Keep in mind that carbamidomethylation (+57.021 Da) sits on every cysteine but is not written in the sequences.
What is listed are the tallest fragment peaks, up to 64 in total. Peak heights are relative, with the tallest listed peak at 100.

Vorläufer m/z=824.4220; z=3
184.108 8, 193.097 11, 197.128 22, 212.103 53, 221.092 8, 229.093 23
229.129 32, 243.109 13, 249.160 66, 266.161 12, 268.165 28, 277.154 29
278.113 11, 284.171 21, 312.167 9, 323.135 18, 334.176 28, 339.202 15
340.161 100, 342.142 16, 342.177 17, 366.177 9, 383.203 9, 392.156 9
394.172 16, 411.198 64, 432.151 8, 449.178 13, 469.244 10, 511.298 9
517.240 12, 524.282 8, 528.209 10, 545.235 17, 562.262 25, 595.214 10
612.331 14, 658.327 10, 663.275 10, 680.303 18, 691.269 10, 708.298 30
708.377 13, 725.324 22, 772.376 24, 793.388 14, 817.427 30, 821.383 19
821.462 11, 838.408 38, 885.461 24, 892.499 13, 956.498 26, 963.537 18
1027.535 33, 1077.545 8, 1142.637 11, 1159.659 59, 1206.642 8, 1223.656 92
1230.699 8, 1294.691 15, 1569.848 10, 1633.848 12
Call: IYGYNNIPNQAPVAALNM[+15.9949]NLHK (secure)
Modified residues: oxidation on M18
Formula: C110H171N31O32S
Error: +0.6 ppm
Bonds covered: 13 of 21
Precursor neutral mass: 2470.244 Da
Order not fixed by the main ion series: I1-Y2, Y4-N6, P8-Q10, P12-V13, N19-L20, H21-K22
Marked peaks: 284.171 (y2+), 511.298 (y4+), 658.327 (y5+), 772.376 (y6+), 885.461 (y7+), 956.498 (y8+), 1027.535 (y9+), 1223.656 (y11+), 612.331 (y11++), 1294.691 (y12+), 1633.848 (y15+), 817.427 (y15++), 277.154 (b2+), 334.176 (b3+), 725.324 (b6+), 838.408 (b7+), 266.161 (y2-H2O+), 708.377 (y6-CH4SO+), 821.462 (y7-CH4SO+), 892.499 (y8-CH4SO+), 963.537 (y9-CH4SO+), 1159.659 (y11-CH4SO+), 1230.699 (y12-CH4SO+), 1569.848 (y15-CH4SO+), 708.298 (b6-NH3+), 821.383 (b7-NH3+), 249.160 (a2+), 184.108 (internal PN-CO), 193.097 (internal YG-CO), 197.128 (internal PV), 212.103 (internal PN), 221.092 (internal YG), 229.093 (internal NN), 243.109 (internal NQ), 268.165 (internal APV), 278.113 (internal YN), 339.202 (internal APVA), 340.161 (internal PNQ), 342.177 (internal NNI), 392.156 (internal YNN), 411.198 (internal PNQA), 449.178 (internal GYNN)

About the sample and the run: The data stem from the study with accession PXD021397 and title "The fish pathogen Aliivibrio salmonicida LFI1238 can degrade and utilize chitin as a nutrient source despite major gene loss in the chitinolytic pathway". The specimen is from Aliivibrio salmonicida LFI1238. Sample details: strain: LFI1238; medium: minimal medium with 1% beta-chitin as sole carbon source; time: mid-exponential phase. The protein sample was treated with trypsin for digestion. Instrument = Q Exactive; fragmentation = HCD.